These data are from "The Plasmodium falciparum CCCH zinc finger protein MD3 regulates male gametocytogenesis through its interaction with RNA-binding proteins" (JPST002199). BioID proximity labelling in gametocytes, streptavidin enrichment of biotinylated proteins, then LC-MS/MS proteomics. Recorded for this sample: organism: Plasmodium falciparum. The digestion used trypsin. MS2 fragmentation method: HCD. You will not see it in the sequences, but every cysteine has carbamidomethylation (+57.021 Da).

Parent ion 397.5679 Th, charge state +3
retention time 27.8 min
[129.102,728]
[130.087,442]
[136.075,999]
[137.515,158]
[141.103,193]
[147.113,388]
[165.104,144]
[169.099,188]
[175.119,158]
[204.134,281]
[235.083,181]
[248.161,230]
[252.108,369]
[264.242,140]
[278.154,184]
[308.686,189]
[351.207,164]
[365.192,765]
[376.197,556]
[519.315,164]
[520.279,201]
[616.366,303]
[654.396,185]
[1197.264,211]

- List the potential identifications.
  NHLPLPASITK
ID confidence: confident, 99%

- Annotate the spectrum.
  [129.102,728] [y1-H2O]
[130.087,442] [y1-NH3]
[136.075,999] [?]
[137.515,158] [?]
[141.103,193] [?]
[147.113,388] [y1]
[165.104,144] [?]
[169.099,188] [?]
[175.119,158] [?]
[204.134,281] [?]
[235.083,181] [b2-NH3]
[248.161,230] [y2]
[252.108,369] [b2]
[264.242,140] [?]
[278.154,184] [?]
[308.686,189] [y6 2+]
[351.207,164] [?]
[365.192,765] [b3]
[376.197,556] [?]
[519.315,164] [y5]
[520.279,201] [?]
[616.366,303] [y6]
[654.396,185] [?]
[1197.264,211] [?]

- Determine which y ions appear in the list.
  y1, y2, y5 and y6.

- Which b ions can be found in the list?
  b2 and b3.

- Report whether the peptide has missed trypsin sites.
  No missed cleavages.

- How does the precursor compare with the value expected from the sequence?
  Theory gives m/z 397.5679; the error is then 0.0 ppm.